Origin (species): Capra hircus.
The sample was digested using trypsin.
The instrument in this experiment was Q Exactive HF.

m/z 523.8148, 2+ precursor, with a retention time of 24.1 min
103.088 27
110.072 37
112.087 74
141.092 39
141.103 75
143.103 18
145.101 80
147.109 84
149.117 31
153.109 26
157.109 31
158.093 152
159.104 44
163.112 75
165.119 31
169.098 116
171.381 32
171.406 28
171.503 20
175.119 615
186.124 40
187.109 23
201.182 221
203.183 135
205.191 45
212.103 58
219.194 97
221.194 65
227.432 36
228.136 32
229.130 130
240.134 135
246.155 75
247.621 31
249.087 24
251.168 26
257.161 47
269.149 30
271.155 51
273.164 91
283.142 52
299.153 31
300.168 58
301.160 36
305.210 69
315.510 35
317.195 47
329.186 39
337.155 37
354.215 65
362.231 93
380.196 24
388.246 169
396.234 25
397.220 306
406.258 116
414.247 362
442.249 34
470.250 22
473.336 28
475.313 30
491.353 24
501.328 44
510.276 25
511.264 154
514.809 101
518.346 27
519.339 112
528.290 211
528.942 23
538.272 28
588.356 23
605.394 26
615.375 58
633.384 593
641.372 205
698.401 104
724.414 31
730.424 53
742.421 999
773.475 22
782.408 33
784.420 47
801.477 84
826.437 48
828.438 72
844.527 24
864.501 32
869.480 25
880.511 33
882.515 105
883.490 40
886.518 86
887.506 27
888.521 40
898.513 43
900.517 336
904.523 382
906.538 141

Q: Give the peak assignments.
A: 112.087 = R-NH3 immonium; 157.109 = y1-H2O; 158.093 = y1-NH3; 175.119 = y1; 229.130 = y2-NH3; 240.134 = int PAA; 246.155 = y2; 283.142 = int NPA; 300.168 = y3-NH3; 305.210 = whole tag; 317.195 = y3; 396.234 = y4-H2O; 397.220 = y4-NH3; 406.258 = b1; 414.247 = y4; 491.353 = a2; 501.328 = b2-H2O; 511.264 = y5-NH3; 514.809 = p-H2O++; 519.339 = b2; 528.290 = y5; 605.394 = a3; 615.375 = b3-H2O; 633.384 = b3; 641.372 = y6; 801.477 = b5

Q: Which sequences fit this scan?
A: (itraq8)-TLNPAAR
Match probability: 99%

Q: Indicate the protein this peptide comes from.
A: Major facilitator superfamily domain-containing protein 10 (MFSD10, A0A452EKY7), residues 460 to 466.

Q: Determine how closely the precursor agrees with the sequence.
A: From the calculated m/z, 523.8166, an error of -3.5 ppm follows.

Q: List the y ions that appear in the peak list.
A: y1, y2, y3, y4, y5 and y6.

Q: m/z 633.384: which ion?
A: For m/z 633.384, the assignment is b3: the first 3 residues (TLN), charge 1+.